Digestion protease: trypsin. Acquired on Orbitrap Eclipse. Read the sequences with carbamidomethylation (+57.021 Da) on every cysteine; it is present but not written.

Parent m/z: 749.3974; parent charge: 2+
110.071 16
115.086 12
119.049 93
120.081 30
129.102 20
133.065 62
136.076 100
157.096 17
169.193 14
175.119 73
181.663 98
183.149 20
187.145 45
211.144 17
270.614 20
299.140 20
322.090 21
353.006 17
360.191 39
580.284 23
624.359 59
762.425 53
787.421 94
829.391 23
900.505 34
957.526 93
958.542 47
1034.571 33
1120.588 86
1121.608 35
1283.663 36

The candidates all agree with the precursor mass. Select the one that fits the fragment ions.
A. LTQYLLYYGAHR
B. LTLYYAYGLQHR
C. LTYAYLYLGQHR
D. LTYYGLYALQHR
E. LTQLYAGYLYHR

Pick D, LTYYGLYALQHR. In terms of matched b and y ions, the counts are 2 for A, 2 for B, 3 for C, 7 for D and 2 for E.

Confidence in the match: 99%
Fragment annotation: 110.07 immonium H | 136.08 immonium Y | 175.12 y(1) | 187.15 a(2) | 360.19 b(3)-H2O | 624.36 y(5) | 787.42 y(6) | 900.51 y(7) | 957.53 y(8) | 1120.59 y(9) | 1283.66 y(10)